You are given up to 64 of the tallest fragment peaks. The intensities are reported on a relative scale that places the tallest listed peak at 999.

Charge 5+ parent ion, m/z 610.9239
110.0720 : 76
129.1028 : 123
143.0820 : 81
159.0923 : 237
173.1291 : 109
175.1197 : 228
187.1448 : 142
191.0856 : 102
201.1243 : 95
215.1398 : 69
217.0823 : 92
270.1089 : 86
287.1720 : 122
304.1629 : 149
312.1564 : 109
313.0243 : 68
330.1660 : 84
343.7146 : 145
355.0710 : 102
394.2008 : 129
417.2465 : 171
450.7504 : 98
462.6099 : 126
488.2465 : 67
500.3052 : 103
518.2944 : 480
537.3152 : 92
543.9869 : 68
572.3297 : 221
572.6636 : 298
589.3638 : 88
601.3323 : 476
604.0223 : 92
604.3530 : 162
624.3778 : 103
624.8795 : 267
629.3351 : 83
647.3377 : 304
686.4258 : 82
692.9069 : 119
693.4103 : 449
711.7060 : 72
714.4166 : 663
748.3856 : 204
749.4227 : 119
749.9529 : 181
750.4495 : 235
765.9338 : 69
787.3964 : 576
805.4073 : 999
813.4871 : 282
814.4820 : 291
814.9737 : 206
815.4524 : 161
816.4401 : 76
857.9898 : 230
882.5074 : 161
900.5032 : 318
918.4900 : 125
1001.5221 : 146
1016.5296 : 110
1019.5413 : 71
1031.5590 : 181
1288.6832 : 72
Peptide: TERTIIVSMWAKISTQADTIGTETLER (prob. 0.99)
Calculated mass: 3049.5754 Da
Precursor mass error: +2.5 ppm
Bond coverage: 15 of 26
Stretches of unproven order: T1-T4, S8-M9, W10-A11, K12-D18
Ion assignments: W immonium = 159.0923, int. IS-CO = 173.1291, y1 = 175.1197, int. TI-CO = 187.1448, int. IS = 201.1243, int. TI = 215.1398, int. DT = 217.0823, y2 = 304.1629, int. DTI-H2O = 312.1564, int. DTI = 330.1660, y7-H2O 2+ = 394.2008, y3 = 417.2465, b4 = 488.2465, y4 = 518.2944, b5 = 601.3323, y5 = 647.3377, a6 = 686.4258, b19 3+ = 711.7060, b6 = 714.4166, y6 = 748.3856, y7-H2O = 787.3964, y7 = 805.4073, b7 = 813.4871, b8-H2O = 882.5074, y8 = 918.4900, y9-H2O = 1001.5221, b18 2+ = 1016.5296, y9 = 1019.5413, b9 = 1031.5590, b11 = 1288.6832

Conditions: organism=Homo sapiens. Digestion of the proteins employed trypsin. Peptide fragmentation: HCD.